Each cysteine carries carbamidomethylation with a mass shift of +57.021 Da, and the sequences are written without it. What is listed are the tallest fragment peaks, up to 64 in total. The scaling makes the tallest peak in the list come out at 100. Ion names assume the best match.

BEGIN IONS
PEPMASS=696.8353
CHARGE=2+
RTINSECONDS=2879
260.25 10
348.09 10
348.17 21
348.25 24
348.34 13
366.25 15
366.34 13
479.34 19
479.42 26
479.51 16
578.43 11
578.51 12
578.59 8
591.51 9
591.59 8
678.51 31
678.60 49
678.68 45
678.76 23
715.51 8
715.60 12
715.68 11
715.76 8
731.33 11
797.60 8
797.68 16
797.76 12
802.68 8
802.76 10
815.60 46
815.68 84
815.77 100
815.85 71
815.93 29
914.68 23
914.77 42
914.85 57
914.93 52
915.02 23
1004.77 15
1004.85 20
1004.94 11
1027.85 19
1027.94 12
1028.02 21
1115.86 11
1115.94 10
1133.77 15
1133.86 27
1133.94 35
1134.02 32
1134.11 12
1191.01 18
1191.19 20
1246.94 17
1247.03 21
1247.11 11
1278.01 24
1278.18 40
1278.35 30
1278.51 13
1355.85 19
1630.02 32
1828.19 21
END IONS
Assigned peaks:
mz,ion
348.34,b3-H2O
366.25,b3
479.42,b4
578.51,b5
591.51,y5
678.60,y6
715.60,b6
797.68,y7-H2O
802.76,b7
815.77,y7
914.85,y8
1004.85,b9
1028.02,y9
1115.86,b10-H2O
1133.94,b10
1191.01,y10
1247.03,b11
1278.01,y11
Call: DSYLVHSSDEIK
How sure: confident, 99%
Formula: C60H93N15O23 | Precursor mass error: -0.6 ppm | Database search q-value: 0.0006 | Termini: one end was not made by the enzyme | Stretches of unproven order: S8-D9

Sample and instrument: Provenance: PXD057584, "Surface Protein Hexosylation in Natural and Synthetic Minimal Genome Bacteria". The study's record names Mycoplasmoides genitalium G37 and Mycoplasma mycoides subsp. capri str. GM12. The enzyme used for digestion was trypsin. The spectra were recorded on LTQ Orbitrap Velos Pro. Fragment tolerance: 0.5 m/z.